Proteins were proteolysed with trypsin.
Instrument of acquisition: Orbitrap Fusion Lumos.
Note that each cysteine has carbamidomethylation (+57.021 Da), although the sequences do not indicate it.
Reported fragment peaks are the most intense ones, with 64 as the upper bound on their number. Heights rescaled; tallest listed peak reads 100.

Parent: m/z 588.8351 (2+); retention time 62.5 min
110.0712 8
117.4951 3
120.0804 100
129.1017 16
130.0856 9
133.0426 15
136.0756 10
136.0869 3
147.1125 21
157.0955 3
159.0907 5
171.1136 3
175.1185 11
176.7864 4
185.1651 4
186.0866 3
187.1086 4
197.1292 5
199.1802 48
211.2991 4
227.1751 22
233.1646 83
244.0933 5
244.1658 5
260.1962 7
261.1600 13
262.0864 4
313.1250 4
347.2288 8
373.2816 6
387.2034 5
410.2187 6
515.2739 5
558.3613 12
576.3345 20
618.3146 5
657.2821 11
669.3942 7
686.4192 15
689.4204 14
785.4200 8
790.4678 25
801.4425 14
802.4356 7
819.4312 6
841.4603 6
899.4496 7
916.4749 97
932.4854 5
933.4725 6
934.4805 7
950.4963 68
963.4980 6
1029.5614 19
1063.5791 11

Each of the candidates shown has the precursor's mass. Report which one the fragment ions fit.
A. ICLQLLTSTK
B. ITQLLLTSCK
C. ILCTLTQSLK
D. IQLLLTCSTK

C

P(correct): 0.99
Fragment ions:
y1-H2O: 129.1017
y1-NH3: 130.0856
imm C(cam): 133.0426
y1: 147.1125
a2: 199.1802
b2: 227.1751
y2: 260.1962
y3: 347.2288
b3: 387.2034
y5: 576.3345
y6: 689.4204
y7: 790.4678
y8-H2O: 932.4854
y8-NH3: 933.4725
y8-NH3 13C: 934.4805
y8: 950.4963
y9: 1063.5791